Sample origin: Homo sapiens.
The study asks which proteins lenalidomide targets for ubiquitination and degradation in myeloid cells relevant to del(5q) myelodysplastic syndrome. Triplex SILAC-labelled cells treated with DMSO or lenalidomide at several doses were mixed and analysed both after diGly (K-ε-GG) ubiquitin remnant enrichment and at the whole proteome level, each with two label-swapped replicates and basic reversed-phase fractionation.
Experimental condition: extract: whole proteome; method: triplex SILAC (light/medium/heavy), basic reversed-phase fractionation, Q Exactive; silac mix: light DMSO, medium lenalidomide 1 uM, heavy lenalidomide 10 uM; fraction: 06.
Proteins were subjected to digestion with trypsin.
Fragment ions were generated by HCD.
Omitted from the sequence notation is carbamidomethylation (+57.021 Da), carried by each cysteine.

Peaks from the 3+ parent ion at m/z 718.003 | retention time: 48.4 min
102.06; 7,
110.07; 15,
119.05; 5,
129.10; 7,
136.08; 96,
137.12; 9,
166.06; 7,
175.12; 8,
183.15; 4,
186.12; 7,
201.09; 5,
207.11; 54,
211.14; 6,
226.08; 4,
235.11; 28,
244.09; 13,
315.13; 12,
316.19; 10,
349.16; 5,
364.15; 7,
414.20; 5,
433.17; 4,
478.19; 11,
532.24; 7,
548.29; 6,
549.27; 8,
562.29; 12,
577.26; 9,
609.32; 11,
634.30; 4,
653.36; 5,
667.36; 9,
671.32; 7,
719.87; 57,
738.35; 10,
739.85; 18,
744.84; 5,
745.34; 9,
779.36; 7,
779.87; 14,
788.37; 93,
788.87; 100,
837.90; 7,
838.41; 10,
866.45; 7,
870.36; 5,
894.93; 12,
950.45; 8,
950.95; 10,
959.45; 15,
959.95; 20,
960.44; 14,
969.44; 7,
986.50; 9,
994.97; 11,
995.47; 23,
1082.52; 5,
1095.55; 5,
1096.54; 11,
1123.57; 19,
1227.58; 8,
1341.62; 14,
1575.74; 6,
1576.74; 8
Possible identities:
- YAENVPHNMTEKEFWTR, 99%
PTMs: none
Formula: C96H138N26O29S
Calculated mass: 2150.9844 Da
Taxon: Homo sapiens
Order not fixed by the main ion series: T10-E11, F14-T16
Peaks accounted for:
102.06 E immonium
110.07 H immonium
136.08 Y immonium
175.12 y1
201.09 int(AE)
207.11 a2
226.08 int(EN-H2O)
235.11 b2
244.09 int(EN)
315.13 int(AEN)
349.16 int(PHN)
364.15 b3
414.20 int(AENV)
478.19 b4
549.27 a5
577.26 b5
609.32 y4
671.32 y10^2+
738.35 y5
739.85 y11^2+
779.36 y12-H2O^2+
788.37 y12^2+
788.87 y12^2+ 13C
837.90 y13^2+
838.41 y13^2+ 13C
866.45 y6
894.93 y14^2+
950.45 y15-H2O^2+
950.95 y15-NH3^2+
959.45 y15^2+
959.95 y15^2+ 13C
994.97 y16^2+
995.47 y16^2+ 13C
1096.54 y8
1227.58 y9
1341.62 y10
1575.74 y12
1576.74 y12 13C